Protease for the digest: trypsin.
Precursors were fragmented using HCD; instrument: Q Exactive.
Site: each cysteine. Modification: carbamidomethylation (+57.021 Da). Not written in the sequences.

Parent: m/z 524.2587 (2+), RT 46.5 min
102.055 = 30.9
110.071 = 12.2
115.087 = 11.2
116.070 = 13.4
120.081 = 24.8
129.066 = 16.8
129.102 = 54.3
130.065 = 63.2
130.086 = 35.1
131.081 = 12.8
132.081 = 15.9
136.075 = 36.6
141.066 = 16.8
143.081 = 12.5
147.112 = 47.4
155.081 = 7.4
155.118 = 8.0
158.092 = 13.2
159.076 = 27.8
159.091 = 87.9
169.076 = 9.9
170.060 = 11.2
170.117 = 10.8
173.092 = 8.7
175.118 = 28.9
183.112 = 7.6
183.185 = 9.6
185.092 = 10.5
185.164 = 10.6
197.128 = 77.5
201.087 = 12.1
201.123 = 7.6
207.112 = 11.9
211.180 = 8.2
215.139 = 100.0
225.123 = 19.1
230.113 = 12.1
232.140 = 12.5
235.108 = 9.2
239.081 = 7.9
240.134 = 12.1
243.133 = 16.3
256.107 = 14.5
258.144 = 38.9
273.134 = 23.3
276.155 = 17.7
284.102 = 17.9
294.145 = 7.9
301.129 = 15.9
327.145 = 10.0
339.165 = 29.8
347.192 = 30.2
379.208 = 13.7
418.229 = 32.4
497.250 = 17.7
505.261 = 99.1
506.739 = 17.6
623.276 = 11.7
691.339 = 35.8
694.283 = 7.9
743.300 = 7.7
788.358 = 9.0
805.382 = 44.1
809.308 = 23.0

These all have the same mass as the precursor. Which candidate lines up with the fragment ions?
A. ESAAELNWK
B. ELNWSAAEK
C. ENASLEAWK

It is B, ELNWSAAEK.

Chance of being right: 0.99
Fragment ions: {"y1": 147.112, "y2": 276.155, "y3": 347.192, "y4": 418.229, "y5": 505.261, "y6": 691.339, "y7": 805.382, "b2": 243.133, "y1-H2O": 129.102, "y1-NH3": 130.086, "y2-H2O": 258.144, "y7-NH3": 788.358, "b2-H2O": 225.123, "b3-H2O": 339.165, "a1": 102.055, "a2": 215.139, "int AA-CO": 115.087, "int SA-CO": 131.081, "int SA-H2O": 141.066, "int AA": 143.081, "int SA": 159.076, "int AE-CO": 173.092, "int AE": 201.087, "int SAA": 230.113, "int NW-CO": 273.134, "int NW": 301.129, "immonium W": 159.091}